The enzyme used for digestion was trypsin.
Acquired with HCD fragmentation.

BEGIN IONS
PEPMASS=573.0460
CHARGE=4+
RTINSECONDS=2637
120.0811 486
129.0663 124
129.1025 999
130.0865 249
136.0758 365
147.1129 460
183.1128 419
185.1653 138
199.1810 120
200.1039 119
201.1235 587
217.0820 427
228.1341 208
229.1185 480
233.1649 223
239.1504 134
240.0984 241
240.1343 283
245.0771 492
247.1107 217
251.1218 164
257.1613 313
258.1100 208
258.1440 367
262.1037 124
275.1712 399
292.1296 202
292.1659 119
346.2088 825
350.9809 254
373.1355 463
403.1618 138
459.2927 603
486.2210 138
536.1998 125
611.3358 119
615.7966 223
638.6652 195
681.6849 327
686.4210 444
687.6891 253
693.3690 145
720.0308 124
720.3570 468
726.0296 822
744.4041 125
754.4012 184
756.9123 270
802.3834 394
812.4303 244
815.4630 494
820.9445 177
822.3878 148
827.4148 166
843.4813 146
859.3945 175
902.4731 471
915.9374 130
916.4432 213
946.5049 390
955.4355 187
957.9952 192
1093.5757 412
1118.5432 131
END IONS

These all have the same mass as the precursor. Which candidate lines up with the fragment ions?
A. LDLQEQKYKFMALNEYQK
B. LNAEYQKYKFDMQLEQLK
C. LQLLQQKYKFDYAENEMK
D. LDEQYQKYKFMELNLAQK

LDEQYQKYKFMELNLAQK, choice D. b and y ions matched: 5 for A, 3 for B, 2 for C and 18 for D.

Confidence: confident, 99%
Fragment assignments:
- y1 +K, 147.11
- y2 +Q, 275.17
- y3 +A, 346.21
- y4 +L, 459.29
- y6 +LN, 686.42
- y7 +E, 815.46
- y8 +M, 946.50
- y9 +F, 1093.58
- y10(2+) +K, 611.34
- y12(2+) +KY, 756.91
- y13(2+) +Q, 820.94
- y14(2+) +Y, 902.47
- y16(3+) +EQ, 687.69
- y17(3+) +D, 726.03
- b2 +LD, 229.12
- b4 +EQ, 486.22
- b12(2+), 802.38
- b14(2+) +LN, 915.94
- y1-18, 129.10
- y1-17, 130.09
- y2-18, 257.16
- y2-17, 258.14
- y13-17(2+), 812.43
- y15-17(2+), 958.00
- a2, 201.12
- internal-AQ, 200.10
- internal-DE-28, 217.08
- internal-LN, 228.13
- internal-EQ-18, 240.10
- internal-DE, 245.08
- internal-EQ, 258.11
- internal-QY, 292.13
- internal-KY, 292.17
- internal-DEQ, 373.14
- internal-DEQY, 536.20
- imm(F), 120.08
- imm(Y), 136.08
- b14(2+) isotope, 916.44